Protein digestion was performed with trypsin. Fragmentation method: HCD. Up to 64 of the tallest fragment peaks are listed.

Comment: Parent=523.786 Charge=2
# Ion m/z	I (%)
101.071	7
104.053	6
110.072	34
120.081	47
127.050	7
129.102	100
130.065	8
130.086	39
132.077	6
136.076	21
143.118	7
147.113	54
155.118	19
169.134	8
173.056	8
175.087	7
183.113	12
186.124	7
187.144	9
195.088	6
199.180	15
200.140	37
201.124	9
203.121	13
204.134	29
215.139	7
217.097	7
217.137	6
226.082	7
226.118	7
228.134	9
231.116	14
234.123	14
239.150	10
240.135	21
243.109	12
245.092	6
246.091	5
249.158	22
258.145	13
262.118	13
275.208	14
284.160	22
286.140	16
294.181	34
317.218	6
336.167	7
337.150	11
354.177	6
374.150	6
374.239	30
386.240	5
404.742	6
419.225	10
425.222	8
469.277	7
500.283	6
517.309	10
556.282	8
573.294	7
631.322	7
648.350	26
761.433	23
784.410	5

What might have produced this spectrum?
1. GDILMNQKK [confident, 99%]

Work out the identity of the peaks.
147.113: y1; 275.208: y2; 517.309: y4; 648.350: y5; 761.433: y6; 173.056: b2; 286.140: b3; 129.102: y1-18; 130.086: y1-17; 386.240: y3-17; 500.283: y4-17; 631.322: y5-17; 258.145: a3; 374.150: int MNQ; 101.071: Q immonium; 104.053: M immonium